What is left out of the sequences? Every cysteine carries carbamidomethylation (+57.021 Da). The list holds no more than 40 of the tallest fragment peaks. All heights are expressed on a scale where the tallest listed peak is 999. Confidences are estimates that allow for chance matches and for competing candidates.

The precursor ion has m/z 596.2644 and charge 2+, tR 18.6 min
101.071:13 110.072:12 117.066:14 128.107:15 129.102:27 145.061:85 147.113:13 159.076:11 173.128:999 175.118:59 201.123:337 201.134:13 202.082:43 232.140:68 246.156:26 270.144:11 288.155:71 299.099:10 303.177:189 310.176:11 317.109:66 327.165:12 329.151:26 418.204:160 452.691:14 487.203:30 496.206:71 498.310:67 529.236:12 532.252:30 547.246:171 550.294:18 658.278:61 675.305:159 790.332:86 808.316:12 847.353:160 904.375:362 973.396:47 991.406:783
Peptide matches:
1. SLSGGDQEDAGR (0.99)
Mass error: -1.8 ppm
Intensity explained: 94%
Cleavages seen: 10 of 11
Protein match: N-acetyl-D-glucosamine kinase (NAGK, Q9UJ70)
Protein's organism: Homo sapiens
Matched peaks:
Imm-Q: 101.071
int SG-CO: 117.066
int SG: 145.061
a_2: 173.128
y_1: 175.118
b_2: 201.123
int SGG: 202.082
y_2: 232.140
b_3-H2O: 270.144
b_3: 288.155
y_3: 303.177
int SGGD: 317.109
b_4-H2O: 327.165
y_6-H2O^2+: 329.151
y_4: 418.204
y_9^2+: 452.691
y_10-H2O^2+: 487.203
y_10^2+: 496.206
y_5-H2O: 529.236
y_5: 547.246
y_6-NH3: 658.278
y_6: 675.305
y_7: 790.332
y_8: 847.353
y_9: 904.375
y_10-H2O: 973.396
y_10: 991.406

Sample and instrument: The sample was obtained from Homo sapiens. Fragmentation technique: HCD.